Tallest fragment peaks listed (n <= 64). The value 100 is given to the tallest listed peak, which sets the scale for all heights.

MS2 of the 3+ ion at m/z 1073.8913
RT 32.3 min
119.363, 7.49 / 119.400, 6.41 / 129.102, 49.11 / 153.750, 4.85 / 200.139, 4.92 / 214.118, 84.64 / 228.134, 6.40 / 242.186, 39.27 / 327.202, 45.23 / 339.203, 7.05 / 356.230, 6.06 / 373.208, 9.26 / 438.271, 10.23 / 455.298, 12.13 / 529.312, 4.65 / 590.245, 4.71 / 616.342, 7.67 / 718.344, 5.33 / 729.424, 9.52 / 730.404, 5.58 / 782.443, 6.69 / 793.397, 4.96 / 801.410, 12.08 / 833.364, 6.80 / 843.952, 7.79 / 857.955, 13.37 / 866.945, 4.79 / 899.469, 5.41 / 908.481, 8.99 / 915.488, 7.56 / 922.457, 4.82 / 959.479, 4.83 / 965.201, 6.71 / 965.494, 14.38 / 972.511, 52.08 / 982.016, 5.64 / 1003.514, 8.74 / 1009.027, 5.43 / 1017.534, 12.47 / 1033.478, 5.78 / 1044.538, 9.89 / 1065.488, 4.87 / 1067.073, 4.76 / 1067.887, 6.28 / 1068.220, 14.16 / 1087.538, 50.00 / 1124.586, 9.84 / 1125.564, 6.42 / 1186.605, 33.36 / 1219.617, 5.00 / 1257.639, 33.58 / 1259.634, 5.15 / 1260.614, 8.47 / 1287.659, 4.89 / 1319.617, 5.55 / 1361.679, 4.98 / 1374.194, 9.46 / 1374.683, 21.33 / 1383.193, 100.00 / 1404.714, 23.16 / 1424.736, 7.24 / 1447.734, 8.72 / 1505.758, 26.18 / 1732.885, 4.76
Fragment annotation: 129.102: y1-H2O, 200.139: internal-NL-CO, 214.118: b2, 228.134: internal-NL, 242.186: internal-LK, 327.202: b3, 356.230: internal-NLK, 373.208: y3, 438.271: b4-NH3, 455.298: b4, 529.312: y4, 590.245: internal-PTEFD, 616.342: y5, 718.344: internal-PTEFDK, 729.424: y6, 782.443: b7, 801.410: b14++, 857.955: b15++, 866.945: y16++, 899.469: b16-H2O++, 908.481: b16++, 915.488: y8, 972.511: y9, 982.016: b17++, 1009.027: b18-NH3++, 1017.534: b18++, 1044.538: b9, 1067.073: b19++, 1067.887: prec-H2O+++, 1068.220: prec-NH3+++, 1087.538: y10, 1124.586: b20++, 1186.605: y11, 1219.617: y22++, 1257.639: y12, 1287.659: b11, 1374.194: y25-H2O++, 1374.683: b12, 1383.193: y25++, 1404.714: y13, 1505.758: y14, 1732.885: y16
Candidate peptides:
#1 VNLKPTEFDKDSINITFAVDGGELSRPEK (prob. 99%)
Modified residues: none; Theoretical neutral mass: 3218.6459 Da; Precursor error: +1.9 ppm; Matched intensity: 84%; Source protein: Peptidase M16 domain protein (Amuc_0576, B2UPD6); Location: 508-536; Protein's organism: Akkermansia muciniphila

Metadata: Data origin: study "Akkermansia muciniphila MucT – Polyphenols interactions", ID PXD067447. The sample derives from Akkermansia muciniphila ATCC BAA-835. Sample details: strain: MucT (ATCC BAA-835); material: cells; medium: basal medium; treatment: vehicle control; time: 12 h. Digestion enzyme: trypsin. Spectra were acquired by HCD fragmentation; the instrument was Orbitrap Exploris 480.